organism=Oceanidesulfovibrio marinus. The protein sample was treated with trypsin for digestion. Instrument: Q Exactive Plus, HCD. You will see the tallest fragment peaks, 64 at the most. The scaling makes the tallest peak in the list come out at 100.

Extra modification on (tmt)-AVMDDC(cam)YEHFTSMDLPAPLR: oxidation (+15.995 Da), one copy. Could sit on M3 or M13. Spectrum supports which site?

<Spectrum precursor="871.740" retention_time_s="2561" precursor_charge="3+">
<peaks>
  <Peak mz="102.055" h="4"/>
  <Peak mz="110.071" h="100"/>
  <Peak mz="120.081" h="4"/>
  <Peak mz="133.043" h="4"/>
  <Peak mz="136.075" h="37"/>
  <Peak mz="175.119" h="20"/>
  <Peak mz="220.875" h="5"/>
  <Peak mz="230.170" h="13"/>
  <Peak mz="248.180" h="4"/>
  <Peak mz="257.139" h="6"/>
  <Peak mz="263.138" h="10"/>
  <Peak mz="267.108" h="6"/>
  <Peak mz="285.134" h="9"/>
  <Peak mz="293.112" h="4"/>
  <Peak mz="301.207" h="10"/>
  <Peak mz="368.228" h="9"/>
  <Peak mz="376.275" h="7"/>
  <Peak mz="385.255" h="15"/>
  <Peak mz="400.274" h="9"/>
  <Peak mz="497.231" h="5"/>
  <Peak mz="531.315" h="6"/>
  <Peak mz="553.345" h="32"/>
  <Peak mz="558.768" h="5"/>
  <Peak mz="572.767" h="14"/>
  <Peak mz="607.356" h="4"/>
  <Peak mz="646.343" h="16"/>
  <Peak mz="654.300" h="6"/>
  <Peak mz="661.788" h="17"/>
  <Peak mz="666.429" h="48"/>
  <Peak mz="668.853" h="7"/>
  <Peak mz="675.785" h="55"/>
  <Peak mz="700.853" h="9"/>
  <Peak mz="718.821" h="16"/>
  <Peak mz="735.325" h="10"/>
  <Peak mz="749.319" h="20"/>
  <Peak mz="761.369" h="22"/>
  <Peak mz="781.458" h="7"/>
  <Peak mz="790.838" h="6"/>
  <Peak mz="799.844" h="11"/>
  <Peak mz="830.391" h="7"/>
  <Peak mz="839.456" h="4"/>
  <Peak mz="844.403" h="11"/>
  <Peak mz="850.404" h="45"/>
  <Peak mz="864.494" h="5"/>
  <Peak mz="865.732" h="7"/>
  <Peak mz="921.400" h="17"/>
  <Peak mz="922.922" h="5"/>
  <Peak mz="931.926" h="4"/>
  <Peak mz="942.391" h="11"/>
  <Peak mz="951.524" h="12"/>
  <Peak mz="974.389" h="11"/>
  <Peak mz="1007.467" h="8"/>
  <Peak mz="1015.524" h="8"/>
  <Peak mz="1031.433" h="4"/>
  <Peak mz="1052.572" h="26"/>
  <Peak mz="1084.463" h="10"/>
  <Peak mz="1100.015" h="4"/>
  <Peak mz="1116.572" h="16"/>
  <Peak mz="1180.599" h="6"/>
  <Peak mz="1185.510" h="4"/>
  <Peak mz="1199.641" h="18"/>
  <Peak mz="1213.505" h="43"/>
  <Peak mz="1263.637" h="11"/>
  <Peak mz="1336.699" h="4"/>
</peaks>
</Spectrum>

b_9++ at 675.785, b_5+ at 761.369 and b_8+ at 1213.505: consistent with M13, not with M3. (tmt)-AVMDDC(cam)YEHFTSM(ox)DLPAPLR, with M13 as the site.

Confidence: 99%
Annotation:
* 102.06 = immonium E
* 110.07 = immonium H
* 120.08 = immonium F
* 133.04 = immonium C(cam)
* 136.08 = immonium Y
* 175.12 = y_1+
* 230.17 = cleaved tag
* 257.14 = HF-CO internal
* 267.11 = EH internal
* 285.13 = HF internal
* 293.11 = YE internal
* 301.21 = b_1+
* 368.23 = y_3-NH3+
* 385.26 = y_3+
* 400.27 = b_2+
* 531.32 = b_3+
* 553.35 = y_5+
* 646.34 = b_4+
* 666.43 = y_6+
* 668.85 = y_12-CH4SO++
* 675.79 = b_9++
* 700.85 = y_12++
* 749.32 = b_10++
* 761.37 = b_5+
* 781.46 = y_7+
* 790.84 = b_11-H2O++
* 799.84 = b_11++
* 850.40 = p-CH4SO+++
* 864.49 = y_8-CH4SO+
* 865.73 = p-H2O+++
* 921.40 = b_6+
* 951.52 = y_9-CH4SO+
* 974.39 = b_14++
* 1015.52 = y_9+
* 1052.57 = y_10-CH4SO+
* 1084.46 = b_7+
* 1116.57 = y_10+
* 1185.51 = a_8+
* 1199.64 = y_11-CH4SO+
* 1213.51 = b_8+
* 1263.64 = y_11+
* 1336.70 = y_12-CH4SO+